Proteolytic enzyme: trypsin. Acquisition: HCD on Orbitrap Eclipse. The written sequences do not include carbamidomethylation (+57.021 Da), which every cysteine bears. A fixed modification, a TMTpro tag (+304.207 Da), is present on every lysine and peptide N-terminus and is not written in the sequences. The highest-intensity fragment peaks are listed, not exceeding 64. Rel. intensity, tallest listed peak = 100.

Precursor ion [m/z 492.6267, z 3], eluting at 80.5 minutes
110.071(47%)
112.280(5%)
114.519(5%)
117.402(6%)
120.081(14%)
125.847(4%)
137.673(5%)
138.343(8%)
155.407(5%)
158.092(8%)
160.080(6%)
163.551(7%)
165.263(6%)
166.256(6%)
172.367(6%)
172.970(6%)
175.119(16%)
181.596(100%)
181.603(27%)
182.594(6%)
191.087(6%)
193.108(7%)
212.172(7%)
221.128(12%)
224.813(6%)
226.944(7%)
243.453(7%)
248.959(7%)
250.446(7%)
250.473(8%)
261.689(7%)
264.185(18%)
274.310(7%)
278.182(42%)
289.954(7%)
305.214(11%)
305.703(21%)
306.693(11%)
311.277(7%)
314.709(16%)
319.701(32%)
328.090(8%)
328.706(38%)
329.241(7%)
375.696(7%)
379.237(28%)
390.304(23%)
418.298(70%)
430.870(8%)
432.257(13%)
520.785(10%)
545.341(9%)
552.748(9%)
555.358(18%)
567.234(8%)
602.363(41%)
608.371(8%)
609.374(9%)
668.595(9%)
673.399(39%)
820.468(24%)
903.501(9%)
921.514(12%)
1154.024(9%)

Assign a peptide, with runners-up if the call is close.
#1 LHTFAGLSGLR (prob. 0.99)

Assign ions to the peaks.
110.071 imm(H), 120.081 imm(F), 158.092 y1-NH3, 175.119 y1, 278.182 b2++, 305.214 tag ion, 319.701 b3-H2O++, 328.706 b3++, 390.304 a1, 418.298 b1, 432.257 y4, 520.785 y10-H2O++, 545.341 y5, 555.358 b2, 602.363 y6, 673.399 y7, 820.468 y8, 903.501 y9-H2O, 921.514 y9